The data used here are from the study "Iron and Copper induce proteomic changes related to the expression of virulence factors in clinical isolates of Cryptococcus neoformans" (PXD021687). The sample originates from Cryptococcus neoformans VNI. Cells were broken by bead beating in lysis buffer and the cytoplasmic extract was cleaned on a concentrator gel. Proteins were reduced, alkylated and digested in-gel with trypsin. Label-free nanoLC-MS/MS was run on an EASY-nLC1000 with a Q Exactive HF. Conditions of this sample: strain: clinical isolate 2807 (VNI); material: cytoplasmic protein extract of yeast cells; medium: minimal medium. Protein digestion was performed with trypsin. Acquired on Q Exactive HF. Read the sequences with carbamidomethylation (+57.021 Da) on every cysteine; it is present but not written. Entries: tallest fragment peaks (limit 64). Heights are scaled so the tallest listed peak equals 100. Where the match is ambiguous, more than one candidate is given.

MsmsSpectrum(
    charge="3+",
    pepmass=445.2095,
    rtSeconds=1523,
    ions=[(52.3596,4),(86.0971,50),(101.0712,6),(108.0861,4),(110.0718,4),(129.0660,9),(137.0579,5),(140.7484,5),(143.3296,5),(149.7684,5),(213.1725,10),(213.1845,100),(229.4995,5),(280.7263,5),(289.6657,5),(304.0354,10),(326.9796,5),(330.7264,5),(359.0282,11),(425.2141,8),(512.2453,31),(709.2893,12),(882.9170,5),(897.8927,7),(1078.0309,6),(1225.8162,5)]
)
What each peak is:
- 86.0971: Imm-L/I
- 101.0712: a(2)
- 110.0718: Imm-H
- 129.0660: b(2)
- 425.2141: y(3)
- 512.2453: y(4)
- 709.2893: b(8)
Likeliest peptide: AGAEHDGAISSYR
Chance of being right: 0.90
Molecular formula: C55H84N18O21 | Calculated monoisotopic mass: 1332.6058 Da | Intensity explained: 37% | Bond coverage: 4 of 12 | Protein: Glucose-methanol-choline oxidoreductase (CNAG_05258, J9VS38) | Position in protein: 336-348 | Order not fixed by the main ion series: A1-G2, A3-A8, S11-R13